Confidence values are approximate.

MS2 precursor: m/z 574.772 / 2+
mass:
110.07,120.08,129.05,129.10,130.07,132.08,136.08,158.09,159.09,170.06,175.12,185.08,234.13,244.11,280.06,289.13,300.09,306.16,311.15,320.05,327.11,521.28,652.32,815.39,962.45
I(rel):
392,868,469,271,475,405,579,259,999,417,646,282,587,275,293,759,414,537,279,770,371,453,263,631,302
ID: WFYMGAAFR
Confidence: 99%
Theoretical neutral mass: 1147.5273 Da
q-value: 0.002
Measured neutral mass: 1147.529 Da
Stretches of unproven order: G5-F8
Assignments: 175.12 y1+ +R | 521.28 y5+ | 652.32 y6+ +M | 815.39 y7+ +Y | 962.45 y8+ +F | 158.09 y1-NH3+ | 306.16 a2+ | 120.08 imm. F | 136.08 imm. Y | 159.09 imm. W

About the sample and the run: Sample origin: Rattus norvegicus. Scent marks, urine or clitoral gland extracts diluted in 25 mM ammonium bicarbonate, in-solution trypsin digestion; nanoLC C18 (50 cm) 3-40% acetonitrile gradient, Q Exactive or Q Exactive HF, DDA top-10 HCD, label-free quantification. Recorded for this sample: method: nanoLC-MS/MS, data-dependent acquisition, label-free. The sample was digested using trypsin.